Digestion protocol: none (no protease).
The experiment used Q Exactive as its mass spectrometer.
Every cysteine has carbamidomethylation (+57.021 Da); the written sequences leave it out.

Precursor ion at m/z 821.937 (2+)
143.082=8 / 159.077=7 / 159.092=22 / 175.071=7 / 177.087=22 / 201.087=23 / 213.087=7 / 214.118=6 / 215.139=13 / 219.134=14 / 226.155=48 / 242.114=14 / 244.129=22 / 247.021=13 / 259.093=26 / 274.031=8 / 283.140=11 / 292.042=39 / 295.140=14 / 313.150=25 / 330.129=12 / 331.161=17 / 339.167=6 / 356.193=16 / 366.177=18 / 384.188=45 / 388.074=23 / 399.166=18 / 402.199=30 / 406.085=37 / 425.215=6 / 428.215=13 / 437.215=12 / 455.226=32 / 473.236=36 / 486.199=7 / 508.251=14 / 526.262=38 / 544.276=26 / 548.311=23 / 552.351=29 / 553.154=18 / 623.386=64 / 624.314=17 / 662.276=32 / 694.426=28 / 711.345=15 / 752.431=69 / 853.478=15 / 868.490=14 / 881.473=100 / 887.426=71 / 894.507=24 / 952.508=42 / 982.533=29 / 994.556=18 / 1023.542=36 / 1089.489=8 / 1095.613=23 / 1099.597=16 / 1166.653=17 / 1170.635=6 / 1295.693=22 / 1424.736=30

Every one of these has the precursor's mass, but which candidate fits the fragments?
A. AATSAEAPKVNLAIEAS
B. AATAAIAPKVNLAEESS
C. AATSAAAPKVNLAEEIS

C; AATSAAAPKVNLAEEIS.

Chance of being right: 99%
Identified fragments: int. PKVNLA = 623.386 | b5-H2O = 384.188 | b7-H2O = 526.262 | b6 = 473.236 | b6-H2O = 455.226 | b15 = 1424.736 | b5 = 402.199 | int. PKVNL = 552.351 | b11 = 982.533 | b7 = 544.276 | b4-H2O = 313.150 | b12(2+) = 548.311 | b12 = 1095.613 | b3 = 244.129 | b14 = 1295.693 | b4 = 331.161 | b13 = 1166.653 | y10 = 1099.597 | y2 = 219.134 | b10 = 868.490 | int. NLAE = 428.215 | int. AEE = 330.129 | b2 = 143.082 | y11 = 1170.635 | int. AAA = 214.118